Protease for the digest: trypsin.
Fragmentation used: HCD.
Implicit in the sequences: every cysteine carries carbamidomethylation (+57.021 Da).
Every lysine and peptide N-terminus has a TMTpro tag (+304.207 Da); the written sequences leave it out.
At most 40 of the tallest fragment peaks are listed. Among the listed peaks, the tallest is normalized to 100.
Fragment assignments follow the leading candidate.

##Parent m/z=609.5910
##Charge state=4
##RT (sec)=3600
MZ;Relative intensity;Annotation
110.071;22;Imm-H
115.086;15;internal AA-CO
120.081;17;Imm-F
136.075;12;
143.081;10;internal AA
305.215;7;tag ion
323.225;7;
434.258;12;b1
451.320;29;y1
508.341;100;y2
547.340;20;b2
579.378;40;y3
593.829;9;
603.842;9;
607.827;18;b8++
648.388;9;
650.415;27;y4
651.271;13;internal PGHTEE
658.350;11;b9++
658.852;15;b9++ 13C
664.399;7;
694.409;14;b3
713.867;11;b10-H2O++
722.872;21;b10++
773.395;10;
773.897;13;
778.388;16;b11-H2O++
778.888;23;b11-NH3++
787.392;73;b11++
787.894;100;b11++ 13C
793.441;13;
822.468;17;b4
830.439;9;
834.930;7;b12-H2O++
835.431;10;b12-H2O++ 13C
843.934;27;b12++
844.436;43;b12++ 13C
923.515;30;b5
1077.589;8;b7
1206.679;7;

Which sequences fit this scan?
ELFQTPGHTEELVAAGK
Probability correct: 99%
Not ruled out: none in contention

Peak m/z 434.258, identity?
The peak at m/z 434.258 is b1: the first residue (E), charge 1+.